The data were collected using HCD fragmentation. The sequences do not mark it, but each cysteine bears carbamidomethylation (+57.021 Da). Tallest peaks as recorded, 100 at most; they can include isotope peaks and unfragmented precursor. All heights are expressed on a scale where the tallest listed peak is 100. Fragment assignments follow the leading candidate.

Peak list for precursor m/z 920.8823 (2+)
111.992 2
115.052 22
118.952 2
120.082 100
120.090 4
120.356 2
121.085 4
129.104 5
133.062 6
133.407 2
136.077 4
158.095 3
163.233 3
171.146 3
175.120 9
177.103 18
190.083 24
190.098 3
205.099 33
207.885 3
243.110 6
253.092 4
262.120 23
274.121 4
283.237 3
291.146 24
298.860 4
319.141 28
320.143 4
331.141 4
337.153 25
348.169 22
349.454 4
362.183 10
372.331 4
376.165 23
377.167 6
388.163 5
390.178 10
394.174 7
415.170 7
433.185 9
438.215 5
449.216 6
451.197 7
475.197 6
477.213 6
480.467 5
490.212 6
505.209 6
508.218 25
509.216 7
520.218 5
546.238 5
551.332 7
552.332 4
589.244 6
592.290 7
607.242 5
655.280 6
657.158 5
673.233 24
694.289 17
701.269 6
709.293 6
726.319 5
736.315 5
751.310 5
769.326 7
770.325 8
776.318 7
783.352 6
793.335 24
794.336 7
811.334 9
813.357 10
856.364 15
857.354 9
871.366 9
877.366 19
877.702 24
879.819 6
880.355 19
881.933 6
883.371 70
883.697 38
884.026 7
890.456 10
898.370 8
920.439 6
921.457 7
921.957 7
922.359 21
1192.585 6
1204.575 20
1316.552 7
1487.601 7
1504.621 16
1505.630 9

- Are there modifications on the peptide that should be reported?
  The answer is no.

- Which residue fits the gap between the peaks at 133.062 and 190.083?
  The two peaks differ by 57.021; this matches glycine (G), residue mass 57.021.

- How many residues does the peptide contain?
  Its length is 23 residues.

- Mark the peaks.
  115.052 [y2-H2O], 120.082 [Imm-F], 121.085 [Imm-F iso1], 133.062 [y2], 136.077 [Imm-Y], 177.103 [a2], 190.083 [y3], 205.099 [b2], 262.120 [b3], 291.146 [a4], 319.141 [b4], 320.143 [b4 iso1], 337.153 [y4], 362.183 [a5], 390.178 [b5], 394.174 [y5], 449.216 [a6], 451.197 [y6], 477.213 [b6], 508.218 [y7], 655.280 [y8], 769.326 [y10], 793.335 [b10-H2O], 794.336 [b10-H2O iso1], 811.334 [b10], 856.364 [y11], 880.355 [b11-H2O], 898.370 [b11], 1504.621 [b19], 1505.630 [b19 iso1]

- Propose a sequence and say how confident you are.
  GFGGASGGGYSSSGGFGGGFGGG (firm, 99%)

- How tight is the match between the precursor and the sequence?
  +2.8 ppm, based on a calculated m/z of 920.8797.

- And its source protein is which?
  Keratin, type I cytoskeletal 9 (KRT9, P35527), residues 96 to 118.

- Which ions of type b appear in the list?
  b2, b3, b4, b5, b6, b10, b11 and b19.